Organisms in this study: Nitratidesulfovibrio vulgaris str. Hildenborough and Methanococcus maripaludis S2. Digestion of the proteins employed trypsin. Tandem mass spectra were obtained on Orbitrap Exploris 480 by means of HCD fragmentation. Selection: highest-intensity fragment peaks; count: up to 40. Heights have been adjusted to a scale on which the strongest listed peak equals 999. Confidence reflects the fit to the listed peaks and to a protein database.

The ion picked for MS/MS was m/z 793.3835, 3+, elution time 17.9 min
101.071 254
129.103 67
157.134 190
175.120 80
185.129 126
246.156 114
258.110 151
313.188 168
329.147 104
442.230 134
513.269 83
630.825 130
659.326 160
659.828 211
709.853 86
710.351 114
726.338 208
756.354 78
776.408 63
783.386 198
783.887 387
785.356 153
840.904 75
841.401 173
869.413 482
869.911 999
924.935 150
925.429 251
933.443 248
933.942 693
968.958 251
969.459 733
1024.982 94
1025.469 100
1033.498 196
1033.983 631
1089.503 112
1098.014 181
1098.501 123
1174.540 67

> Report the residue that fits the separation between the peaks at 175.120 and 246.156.
For a gap of 71.036, the match is alanine (A), with residue mass 71.037.

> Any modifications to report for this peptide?
No reportable modification.

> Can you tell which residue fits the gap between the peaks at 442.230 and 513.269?
They sit 71.039 apart, and that matches alanine (A) (residue mass 71.037).

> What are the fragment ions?
Imm-Q 101.07 | a2 157.13 | y1 175.12 | b2 185.13 | y2 246.16 | b3 313.19 | internal QEA 329.15 | b4 442.23 | b5 513.27 | y12++ 659.33 | y12++ iso1 659.83 | y13++ 709.85 | y13++ iso1 710.35 | y14++ 783.39 | y15++ 840.90 | y16++ 869.41 | y16++ iso1 869.91 | y17-NH3++ 924.94 | y17-NH3++ iso1 925.43 | y17++ 933.44 | y18++ 968.96

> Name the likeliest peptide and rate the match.
ALQEAQGDFTPTAGTERETEAR
Confidence: 99%